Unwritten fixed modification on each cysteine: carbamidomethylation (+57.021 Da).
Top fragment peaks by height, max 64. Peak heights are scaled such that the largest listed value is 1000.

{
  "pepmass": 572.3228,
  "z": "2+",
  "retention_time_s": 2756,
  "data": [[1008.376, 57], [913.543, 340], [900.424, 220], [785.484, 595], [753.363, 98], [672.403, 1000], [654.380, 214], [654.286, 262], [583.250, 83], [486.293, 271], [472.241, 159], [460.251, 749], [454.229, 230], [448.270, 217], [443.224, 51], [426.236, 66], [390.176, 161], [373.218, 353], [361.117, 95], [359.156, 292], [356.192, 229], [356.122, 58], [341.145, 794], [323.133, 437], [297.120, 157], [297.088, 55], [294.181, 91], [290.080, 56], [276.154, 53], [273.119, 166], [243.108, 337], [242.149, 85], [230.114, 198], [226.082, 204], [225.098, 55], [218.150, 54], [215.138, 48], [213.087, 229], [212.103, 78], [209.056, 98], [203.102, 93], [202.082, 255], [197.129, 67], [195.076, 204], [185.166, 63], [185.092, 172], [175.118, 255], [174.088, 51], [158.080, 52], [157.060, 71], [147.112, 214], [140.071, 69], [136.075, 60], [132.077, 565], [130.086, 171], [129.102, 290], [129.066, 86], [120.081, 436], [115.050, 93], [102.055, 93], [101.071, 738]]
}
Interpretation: ETQLVLSPTR
Reliability: 99%
Modified residues: none
Formula: C49H86N14O17
Error: +1.3 ppm
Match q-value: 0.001
Residues the ladder does not order: E1-T2, V5-L6, P8-T9
Peak annotations: 175.118 -> y(1) | 373.218 -> y(3) | 460.251 -> y(4) | 672.403 -> y(6) | 785.484 -> y(7) | 913.543 -> y(8) | 359.156 -> b(3) | 472.241 -> b(4) | 356.192 -> y(3)-17 | 443.224 -> y(4)-17 | 448.270 -> y(8)-18(2+) | 213.087 -> b(2)-18 | 341.145 -> b(3)-18 | 454.229 -> b(4)-18 | 102.055 -> a(1) | 203.102 -> a(2) | 185.092 -> internal SP | 212.103 -> internal TQ-18 | 230.114 -> internal TQ | 242.149 -> internal QL | 101.071 -> Imm-Q
Probably mixed in: NQFVACEFK (2+), giving 147.112 -> y(1) | 243.108 -> b(2) | 294.181 -> y(2) | 390.176 -> b(3) | 583.250 -> y(4) | 654.286 -> y(5) | 753.363 -> y(6) | 900.424 -> y(7)

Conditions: Experimental condition: organism: Mycobacterium smegmatis; material: cell lysate immunoprecipitate; treatment: anti-FLAG pull-down; time: 12 h growth. The sample was digested using trypsin. Run on orbitrap, fragmented with HCD.